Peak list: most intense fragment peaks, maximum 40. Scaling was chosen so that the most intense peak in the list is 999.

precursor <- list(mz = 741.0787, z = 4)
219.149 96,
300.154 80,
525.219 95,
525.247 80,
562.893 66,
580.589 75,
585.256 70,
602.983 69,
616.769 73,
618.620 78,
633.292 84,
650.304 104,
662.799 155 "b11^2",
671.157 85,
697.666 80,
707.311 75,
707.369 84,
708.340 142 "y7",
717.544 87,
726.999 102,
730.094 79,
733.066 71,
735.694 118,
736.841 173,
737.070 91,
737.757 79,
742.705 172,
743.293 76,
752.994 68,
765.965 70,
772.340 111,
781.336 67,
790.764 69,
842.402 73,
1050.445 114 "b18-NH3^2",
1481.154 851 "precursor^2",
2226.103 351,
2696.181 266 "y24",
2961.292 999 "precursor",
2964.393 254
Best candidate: HQGGQFEQHFQHGGYQYSHSGFGQGR
Certainty: tentative
Precursor neutral mass: 2960.286 Da

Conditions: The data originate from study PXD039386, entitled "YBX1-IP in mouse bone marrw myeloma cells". Sample: Mus musculus. The peptides result from digestion with trypsin. Spectra were acquired by CID fragmentation; the instrument was Q Exactive HF.